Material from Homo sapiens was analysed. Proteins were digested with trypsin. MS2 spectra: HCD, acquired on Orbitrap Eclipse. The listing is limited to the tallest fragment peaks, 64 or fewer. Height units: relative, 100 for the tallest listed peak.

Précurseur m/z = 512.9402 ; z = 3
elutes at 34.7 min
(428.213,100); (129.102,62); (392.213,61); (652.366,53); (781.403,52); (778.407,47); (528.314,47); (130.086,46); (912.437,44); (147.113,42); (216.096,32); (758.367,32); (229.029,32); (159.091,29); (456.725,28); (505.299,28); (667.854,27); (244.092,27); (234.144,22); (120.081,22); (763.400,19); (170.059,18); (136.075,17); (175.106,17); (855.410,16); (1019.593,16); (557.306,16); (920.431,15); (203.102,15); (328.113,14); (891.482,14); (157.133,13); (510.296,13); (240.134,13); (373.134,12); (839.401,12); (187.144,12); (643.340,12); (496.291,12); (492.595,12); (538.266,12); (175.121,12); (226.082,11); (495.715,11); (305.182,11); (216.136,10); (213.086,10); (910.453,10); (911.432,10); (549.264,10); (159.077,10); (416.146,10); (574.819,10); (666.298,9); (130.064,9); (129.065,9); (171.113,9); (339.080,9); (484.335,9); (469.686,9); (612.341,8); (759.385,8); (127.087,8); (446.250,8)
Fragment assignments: 129.102 -> y1-H2O, 130.086 -> y1-NH3, 136.075 -> imm(Y), 147.113 -> y1, 159.091 -> imm(W), 175.106 -> a2, 203.102 -> b2, 446.250 -> y7^2+, 510.296 -> y8^2+, 557.306 -> int WEKL, 574.819 -> y9^2+, 667.854 -> y10^2+, 778.407 -> y6, 891.482 -> y7, 1019.593 -> y8
Best candidate: TTWEKLPNKYEK
Probability correct: 0.99
Alternative assignments: none
Modifications: none
Theoretical neutral mass: 1535.7984 Da
Precursor error: +0.2 ppm
From protein: Rap guanine nucleotide exchange factor 2 (RAPGEF2, Q9Y4G8)
Organism: Homo sapiens
Observed mass: 1535.799 Da
Probable co-eluting peptide: LGPDDPNVAK, charge 2, m/z 513.27; its peaks: 171.113 -> b2, 528.314 -> y5, 643.340 -> y6, 758.367 -> y7, 912.437 -> y9